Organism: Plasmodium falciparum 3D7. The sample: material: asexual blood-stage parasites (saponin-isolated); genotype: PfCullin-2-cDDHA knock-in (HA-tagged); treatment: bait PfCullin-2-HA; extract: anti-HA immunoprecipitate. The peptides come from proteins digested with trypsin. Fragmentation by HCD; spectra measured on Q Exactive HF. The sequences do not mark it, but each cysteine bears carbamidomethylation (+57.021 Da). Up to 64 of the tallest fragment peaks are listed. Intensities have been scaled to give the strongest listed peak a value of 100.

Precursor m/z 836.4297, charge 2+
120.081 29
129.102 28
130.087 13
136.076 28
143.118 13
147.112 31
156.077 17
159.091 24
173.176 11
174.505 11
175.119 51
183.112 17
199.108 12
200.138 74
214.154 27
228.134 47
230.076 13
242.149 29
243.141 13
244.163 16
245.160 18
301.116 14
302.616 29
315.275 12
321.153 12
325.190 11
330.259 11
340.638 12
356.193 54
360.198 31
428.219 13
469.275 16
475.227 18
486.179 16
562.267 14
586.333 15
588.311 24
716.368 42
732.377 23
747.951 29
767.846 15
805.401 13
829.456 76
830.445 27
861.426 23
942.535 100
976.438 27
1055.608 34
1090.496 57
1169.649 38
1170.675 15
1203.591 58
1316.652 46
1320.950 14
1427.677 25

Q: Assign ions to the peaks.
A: y(1) +R at 175.119, y(4) +NIC at 562.267, y(6) +GI at 732.377, y(7) +E at 861.426, y(8) +D at 976.438, y(9) +N at 1090.496, y(10) +L at 1203.591, y(11) +I at 1316.652, b(2) +NI at 228.134, b(3) +Q at 356.193, b(4) +I at 469.275, y(12)-NH3 at 1427.677, a(2) at 200.138

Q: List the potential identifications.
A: NIQILNDEGINICR [99%]

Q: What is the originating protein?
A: Ubiquitin carboxyl-terminal hydrolase, putative (PF3D7_0726500, Q8IBJ1), residues 2201 to 2214.

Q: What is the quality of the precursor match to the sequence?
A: The error is +2.3 ppm relative to the theoretical m/z of 836.4278.